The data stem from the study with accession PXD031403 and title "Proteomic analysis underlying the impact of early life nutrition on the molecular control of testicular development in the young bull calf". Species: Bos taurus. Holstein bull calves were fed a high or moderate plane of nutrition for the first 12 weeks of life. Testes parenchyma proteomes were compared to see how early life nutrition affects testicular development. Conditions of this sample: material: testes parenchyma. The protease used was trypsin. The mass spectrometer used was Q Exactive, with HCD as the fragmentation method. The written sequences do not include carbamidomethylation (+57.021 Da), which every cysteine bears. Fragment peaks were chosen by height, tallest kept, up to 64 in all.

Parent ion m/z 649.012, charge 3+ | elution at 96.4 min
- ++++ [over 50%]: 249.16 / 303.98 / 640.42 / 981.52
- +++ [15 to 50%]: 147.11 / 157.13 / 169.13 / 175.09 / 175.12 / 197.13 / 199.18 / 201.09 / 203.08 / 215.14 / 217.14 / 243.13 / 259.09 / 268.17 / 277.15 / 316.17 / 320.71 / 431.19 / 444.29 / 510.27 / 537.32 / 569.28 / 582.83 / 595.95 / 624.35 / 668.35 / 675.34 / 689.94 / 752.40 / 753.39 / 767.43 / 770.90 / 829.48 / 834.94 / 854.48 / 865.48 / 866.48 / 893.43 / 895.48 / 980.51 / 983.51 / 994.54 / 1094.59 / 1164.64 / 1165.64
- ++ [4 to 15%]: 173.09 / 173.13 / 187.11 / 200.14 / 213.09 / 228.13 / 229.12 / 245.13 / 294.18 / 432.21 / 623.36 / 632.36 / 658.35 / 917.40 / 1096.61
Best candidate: YLEEFVGLVQVVHQER (99%)
Modified residues: none; Elemental formula: C89H137N23O26; Monoisotopic mass: 1944.0105 Da; Explained intensity: 24%; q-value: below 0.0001; Residues the ladder does not order: Y1-L2, E3-F5, G7-L8, H13-E15
What each peak is:
175.12: y(1) +R
569.28: y(4) +HQE
668.35: y(5) +V
767.43: y(6) +V
895.48: y(7) +Q
994.54: y(8) +V
1164.64: y(10) +GL
582.83: y(10)++
632.36: y(11)++ +V
834.94: y(14)++ +EEF
277.15: b(2) +YL
623.36: y(11)-H2O++
249.16: a(2)
Looks chimeric with: MALDIEIATYR/2 at m/z 648.34, with b(2) 203.08, b(3) 316.17, b(4) 431.19, y(4) 510.27, y(6) 752.40, y(7) 865.48, y(8) 980.51